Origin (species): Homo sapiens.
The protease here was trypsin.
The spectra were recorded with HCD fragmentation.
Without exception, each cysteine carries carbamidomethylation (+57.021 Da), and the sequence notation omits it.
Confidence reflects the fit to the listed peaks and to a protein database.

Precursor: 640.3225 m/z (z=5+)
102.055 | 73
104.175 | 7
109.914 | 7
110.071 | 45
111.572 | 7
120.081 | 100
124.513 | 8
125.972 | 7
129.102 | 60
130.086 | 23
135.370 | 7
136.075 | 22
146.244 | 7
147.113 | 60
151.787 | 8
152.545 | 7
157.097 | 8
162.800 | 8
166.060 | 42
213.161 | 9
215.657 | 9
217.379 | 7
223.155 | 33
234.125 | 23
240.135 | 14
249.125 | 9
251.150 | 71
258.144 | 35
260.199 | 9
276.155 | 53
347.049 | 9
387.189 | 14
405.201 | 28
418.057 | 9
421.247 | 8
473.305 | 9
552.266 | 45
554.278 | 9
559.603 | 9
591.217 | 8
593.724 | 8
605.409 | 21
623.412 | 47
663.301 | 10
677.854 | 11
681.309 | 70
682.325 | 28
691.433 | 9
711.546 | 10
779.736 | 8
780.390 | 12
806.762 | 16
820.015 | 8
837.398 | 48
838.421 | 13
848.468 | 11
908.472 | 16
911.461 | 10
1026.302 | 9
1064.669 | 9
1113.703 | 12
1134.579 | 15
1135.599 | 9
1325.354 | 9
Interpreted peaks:
147.11  y(1) +K
276.16  y(2) +E
405.20  y(3) +E
552.27  y(4) +F
681.31  y(5) +E
837.40  y(7) +GV
251.15  b(2) +LH
129.10  y(1)-H2O
130.09  y(1)-NH3
258.14  y(2)-H2O
387.19  y(3)-H2O
663.30  y(5)-H2O
223.16  a(2)
157.10  GV internal
102.06  imm. E
110.07  imm. H
120.08  imm. F
136.08  imm. Y
Best match: LHYFNARGRM[Oxidation]ESTRWLLAAAGVEFEEK (probable, 90%)
Chemical formula: C143H217N41O41S | Precursor error: -3.6 ppm | Intensity explained: 59% | Cleavages seen: 7 of 26 | Protein: Glutathione S-transferase A1 (GSTA1, P08263) | Position in protein: 7-33 | Organism: Homo sapiens | Precursor neutral mass: 3196.576 Da | Residues the ladder does not order: L1-H2, Y3-A20, G21-V22